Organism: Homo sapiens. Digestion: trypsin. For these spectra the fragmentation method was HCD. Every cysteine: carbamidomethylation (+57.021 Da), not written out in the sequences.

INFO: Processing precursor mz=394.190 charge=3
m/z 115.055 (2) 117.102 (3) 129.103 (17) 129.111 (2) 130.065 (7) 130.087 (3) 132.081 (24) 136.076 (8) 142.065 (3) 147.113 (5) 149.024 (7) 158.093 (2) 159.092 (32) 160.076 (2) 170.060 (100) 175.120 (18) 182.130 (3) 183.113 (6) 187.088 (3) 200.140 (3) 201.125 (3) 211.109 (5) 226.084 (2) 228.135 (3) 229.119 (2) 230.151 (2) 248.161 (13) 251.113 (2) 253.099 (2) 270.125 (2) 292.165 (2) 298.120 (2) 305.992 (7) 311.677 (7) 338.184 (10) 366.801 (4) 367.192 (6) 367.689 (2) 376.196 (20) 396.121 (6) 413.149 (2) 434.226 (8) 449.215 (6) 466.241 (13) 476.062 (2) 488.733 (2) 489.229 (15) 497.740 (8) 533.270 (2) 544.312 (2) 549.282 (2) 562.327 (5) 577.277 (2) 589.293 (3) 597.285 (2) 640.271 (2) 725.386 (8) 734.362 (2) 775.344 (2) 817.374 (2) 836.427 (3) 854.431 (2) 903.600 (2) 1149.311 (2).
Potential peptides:
  WQDERQYR | secure
Mods: none; Matched intensity: 35%; Backbone bonds with an ion: 6 of 7; Protein: MOB kinase activator 3C (MOB3C, Q70IA8); Residues: 100-107; Measured neutral mass: 1179.548 Da; Residues the ladder does not order: Q2-D3
Ions assigned:
imm. Y 136.08
y1-17 158.09
imm. W 159.09
y1 175.12
b2-17 298.12
y4^2 311.68
y2 338.18
y5-18^2 367.19
y5-17^2 367.69
y5^2 376.20
b3-17 413.15
y3-17 449.22
y3 466.24
y7-18^2 488.73
y7-17^2 489.23
y7^2 497.74
int(ERQY) 577.28
y5-17 734.36